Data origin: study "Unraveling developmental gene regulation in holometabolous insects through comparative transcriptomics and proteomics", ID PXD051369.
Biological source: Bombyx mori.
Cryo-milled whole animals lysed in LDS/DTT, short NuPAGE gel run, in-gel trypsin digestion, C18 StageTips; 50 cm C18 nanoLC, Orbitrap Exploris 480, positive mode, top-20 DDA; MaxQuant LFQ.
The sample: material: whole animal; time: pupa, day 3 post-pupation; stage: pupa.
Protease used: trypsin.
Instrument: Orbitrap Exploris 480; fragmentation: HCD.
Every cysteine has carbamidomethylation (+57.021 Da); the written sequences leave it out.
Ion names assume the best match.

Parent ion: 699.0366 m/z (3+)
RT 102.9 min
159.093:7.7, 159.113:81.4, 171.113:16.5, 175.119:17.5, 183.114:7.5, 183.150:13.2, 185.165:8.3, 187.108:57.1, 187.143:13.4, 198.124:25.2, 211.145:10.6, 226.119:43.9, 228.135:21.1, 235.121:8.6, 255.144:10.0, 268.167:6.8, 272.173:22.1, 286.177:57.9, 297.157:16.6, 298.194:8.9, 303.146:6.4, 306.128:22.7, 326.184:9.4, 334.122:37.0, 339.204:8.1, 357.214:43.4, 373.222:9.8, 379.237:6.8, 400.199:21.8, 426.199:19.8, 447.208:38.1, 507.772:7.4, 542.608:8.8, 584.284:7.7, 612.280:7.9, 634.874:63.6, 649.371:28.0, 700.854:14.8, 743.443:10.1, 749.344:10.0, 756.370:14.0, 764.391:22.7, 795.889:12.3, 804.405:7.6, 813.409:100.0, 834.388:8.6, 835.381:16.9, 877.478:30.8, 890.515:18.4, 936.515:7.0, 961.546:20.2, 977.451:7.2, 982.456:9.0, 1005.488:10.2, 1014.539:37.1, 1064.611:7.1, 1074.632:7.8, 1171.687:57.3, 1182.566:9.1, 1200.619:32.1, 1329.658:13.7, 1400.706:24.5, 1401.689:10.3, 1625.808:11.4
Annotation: 175.119 (y1+); 272.173 (y2+); 373.222 (y3+); 649.371 (y5+); 764.391 (y6+); 877.478 (y7+); 1014.539 (y8+); 507.772 (y8++); 1200.619 (y9+); 1329.658 (y10+); 1400.706 (y11+); 700.854 (y11++); 1625.808 (y13+); 813.409 (y13++); 187.108 (b2+); 286.177 (b3+); 357.214 (b4+); 255.144 (y2-NH3+); 756.370 (y12-NH3++); 804.405 (y13-H2O++); 268.167 (b3-H2O+); 339.204 (b4-H2O+); 159.113 (a2+); 171.113 (internal VA); 183.150 (internal IP-CO); 198.124 (internal PQ-CO); 211.145 (internal IP); 226.119 (internal PQ); 297.157 (internal PQA); 426.199 (internal PQAE); 612.280 (internal PQAEW); 749.344 (internal PQAEWH); 159.093 (W immonium)
Candidate sequences:
#1 SVVAIPQAEWHLDYLTPR (0.99)
Calculated mass: 2094.0898 Da; Intensity explained: 62%; Organism: Bombyx mori; Stretches of unproven order: S1-V2, P6-Q7, Y14-L15